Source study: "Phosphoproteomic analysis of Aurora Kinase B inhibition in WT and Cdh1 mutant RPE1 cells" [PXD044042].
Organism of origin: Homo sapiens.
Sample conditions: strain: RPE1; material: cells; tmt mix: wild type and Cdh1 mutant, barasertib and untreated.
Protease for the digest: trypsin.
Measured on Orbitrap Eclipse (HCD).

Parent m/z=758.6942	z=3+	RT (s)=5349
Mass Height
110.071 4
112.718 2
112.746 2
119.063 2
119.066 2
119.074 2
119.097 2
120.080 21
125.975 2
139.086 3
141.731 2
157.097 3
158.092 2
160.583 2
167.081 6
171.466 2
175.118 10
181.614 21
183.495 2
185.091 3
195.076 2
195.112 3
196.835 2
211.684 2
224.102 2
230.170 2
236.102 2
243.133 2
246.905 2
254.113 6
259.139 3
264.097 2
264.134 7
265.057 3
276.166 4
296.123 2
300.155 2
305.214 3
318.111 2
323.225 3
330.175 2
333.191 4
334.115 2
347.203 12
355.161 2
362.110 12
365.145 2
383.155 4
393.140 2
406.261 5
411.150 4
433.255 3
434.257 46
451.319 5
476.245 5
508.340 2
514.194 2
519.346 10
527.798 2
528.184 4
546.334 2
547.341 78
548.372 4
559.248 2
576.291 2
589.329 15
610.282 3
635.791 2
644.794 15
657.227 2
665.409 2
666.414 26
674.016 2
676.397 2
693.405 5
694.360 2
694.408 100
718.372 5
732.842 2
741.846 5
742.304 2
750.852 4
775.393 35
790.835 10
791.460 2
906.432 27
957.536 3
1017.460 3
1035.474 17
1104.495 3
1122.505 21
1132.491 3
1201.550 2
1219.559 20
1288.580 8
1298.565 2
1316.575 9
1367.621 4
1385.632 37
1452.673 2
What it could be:
#1 (tmtpro)-ELFPPS(ph)PSEMGELEATR - almost certain, 99%
Mods: a TMTpro tag on the N-terminus and phosphorylation on S6; Formula: C90[13C]7H154N21[15N]2O35PS; Error: -0.2 ppm; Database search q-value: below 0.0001; Source protein: Basic helix-loop-helix ARNT-like protein 2 (BMAL2, Q8WYA1)
Assignments: imm. F (120.080), int(PS-CO) (157.097), y1-NH3 (158.092), int(PS-H2O) (167.081), y1 (175.118), int(PS) (185.091), int(PP) (195.112), int(EL) (243.133), y2-NH3 (259.139), int(PS(ph)) (265.057), y2 (276.166), int(GEL) (300.155), intact tag (305.214), int(EMG) (318.111), y3-NH3 (330.175), y3 (347.203), int(PPS(ph)) (362.110), a1 (406.261), b1 (434.257), y4 (476.245), a2 (519.346), b2 (547.341), y5 (589.329), y11 2+ (610.282), y12-H3PO4 2+ (644.794), a3 (666.414), b3-H2O (676.397), b3 (694.408), y6 (718.372), y14-H3PO4 2+ (741.846), y13 2+ (742.304), y7 (775.393), y14 2+ (790.835), b4 (791.460), y8 (906.432), b6-H3PO4 (957.536), y9-H2O (1017.460), y9 (1035.474), y10-H2O (1104.495), y10 (1122.505), y11-H2O (1201.550), y11 (1219.559), y12-H3PO4 (1288.580), y13-H3PO4 (1385.632)